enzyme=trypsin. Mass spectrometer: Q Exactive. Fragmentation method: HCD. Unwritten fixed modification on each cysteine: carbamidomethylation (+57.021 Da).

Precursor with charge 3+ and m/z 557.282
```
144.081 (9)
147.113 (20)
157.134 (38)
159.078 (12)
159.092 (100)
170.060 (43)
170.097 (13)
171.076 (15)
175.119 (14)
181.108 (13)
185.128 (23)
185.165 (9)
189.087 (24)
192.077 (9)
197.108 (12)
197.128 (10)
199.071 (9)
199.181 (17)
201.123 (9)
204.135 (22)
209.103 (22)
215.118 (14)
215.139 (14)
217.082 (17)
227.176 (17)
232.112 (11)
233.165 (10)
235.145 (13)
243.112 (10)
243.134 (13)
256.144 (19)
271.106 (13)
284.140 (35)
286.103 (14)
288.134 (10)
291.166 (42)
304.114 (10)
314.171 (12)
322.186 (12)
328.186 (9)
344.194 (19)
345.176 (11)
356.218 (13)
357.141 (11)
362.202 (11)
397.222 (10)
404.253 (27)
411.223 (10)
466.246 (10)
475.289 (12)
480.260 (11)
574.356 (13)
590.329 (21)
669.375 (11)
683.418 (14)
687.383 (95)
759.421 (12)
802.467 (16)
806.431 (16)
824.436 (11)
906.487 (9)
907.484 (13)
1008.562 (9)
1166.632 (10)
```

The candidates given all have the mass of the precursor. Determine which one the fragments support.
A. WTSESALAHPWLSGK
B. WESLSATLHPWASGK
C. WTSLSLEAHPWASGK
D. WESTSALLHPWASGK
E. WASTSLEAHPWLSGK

Answer: A (WTSESALAHPWLSGK).

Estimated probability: 99%
Marked peaks:
y1 147.113
immonium W 159.092
y2 204.135
SES-H2O internal 286.103
b2 288.134
y3 291.166
SES internal 304.114
LAH internal 322.186
y6^2 344.194
PWL internal 397.222
y4 404.253
y5 590.329
y6-H2O 669.375
y6 687.383
y7-H2O 806.431
y7 824.436
y9 1008.562
y11 1166.632